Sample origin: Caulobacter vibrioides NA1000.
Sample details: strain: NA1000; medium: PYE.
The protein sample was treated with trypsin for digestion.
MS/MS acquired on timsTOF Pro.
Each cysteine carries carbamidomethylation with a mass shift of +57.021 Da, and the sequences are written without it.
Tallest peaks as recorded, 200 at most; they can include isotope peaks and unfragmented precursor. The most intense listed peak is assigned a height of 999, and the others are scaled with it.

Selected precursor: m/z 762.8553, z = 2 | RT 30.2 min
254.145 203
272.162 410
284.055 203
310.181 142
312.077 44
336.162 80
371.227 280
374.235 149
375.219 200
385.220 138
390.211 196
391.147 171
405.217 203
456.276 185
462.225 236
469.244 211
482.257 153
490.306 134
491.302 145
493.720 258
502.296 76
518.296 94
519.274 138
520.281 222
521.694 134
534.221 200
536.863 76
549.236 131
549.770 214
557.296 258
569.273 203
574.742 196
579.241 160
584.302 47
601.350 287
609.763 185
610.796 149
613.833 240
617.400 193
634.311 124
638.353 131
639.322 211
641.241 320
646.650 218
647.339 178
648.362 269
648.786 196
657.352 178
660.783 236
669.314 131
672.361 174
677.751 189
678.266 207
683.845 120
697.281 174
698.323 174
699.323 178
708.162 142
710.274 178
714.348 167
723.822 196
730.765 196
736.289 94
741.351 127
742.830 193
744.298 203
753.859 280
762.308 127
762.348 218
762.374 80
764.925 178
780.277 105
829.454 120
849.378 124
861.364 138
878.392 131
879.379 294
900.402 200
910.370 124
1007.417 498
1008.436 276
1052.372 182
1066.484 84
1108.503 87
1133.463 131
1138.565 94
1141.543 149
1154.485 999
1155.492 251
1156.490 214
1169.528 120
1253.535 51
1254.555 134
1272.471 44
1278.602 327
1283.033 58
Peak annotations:
b3-H2O: 254.145
b3: 272.162
b4: 371.227
y3: 375.219
b5: 518.296
y5: 519.274
y6: 634.311
b6: 647.339
precursor-H2O 2+: 753.859
y8-NH3: 861.364
y9: 1007.417
y10: 1154.485
y10 isotope: 1155.492
y10 2nd isotope: 1156.490
y11: 1253.535
b12: 1278.602
Match: GTIVFEDEDGSKVE (prob. 0.99)
PTMs: none
Formula: C65H101N15O27
Precursor mass error: -2.0 ppm
Share of listed intensity explained: 25%
Bond coverage: 8 of 13
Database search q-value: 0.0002
Organism: Caulobacter vibrioides
Measured neutral mass: 1523.696 Da
Order not shown by the fragments: G1-I3, D7-E8, G10-S11, V13-E14